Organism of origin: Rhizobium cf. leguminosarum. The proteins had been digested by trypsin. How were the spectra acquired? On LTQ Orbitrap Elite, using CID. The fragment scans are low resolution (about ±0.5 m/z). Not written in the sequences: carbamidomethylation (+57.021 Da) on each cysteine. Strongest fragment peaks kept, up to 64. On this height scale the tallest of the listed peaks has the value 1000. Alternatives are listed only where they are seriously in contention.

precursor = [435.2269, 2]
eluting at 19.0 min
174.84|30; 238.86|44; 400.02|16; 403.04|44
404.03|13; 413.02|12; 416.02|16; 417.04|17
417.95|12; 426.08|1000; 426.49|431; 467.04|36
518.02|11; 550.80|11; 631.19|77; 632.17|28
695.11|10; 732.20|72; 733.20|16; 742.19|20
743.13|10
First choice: HTLDVER
Assignment confidence: 99%
Modifications: none | Formula: C36H60N12O13 | Mass error: -1.2 ppm | Precursor neutral mass: 868.439 Da | Order not fixed by the main ion series: L3-D4, V5-E6
Fragment annotation: {"y1": 174.84, "b2": 238.86, "y3": 403.04, "y3 M+1": 404.03, "prec-H2O++": 426.08, "b4": 467.04, "y5": 631.19, "y5 M+1": 632.17, "b6": 695.11, "y6": 732.20, "y6 M+1": 733.20}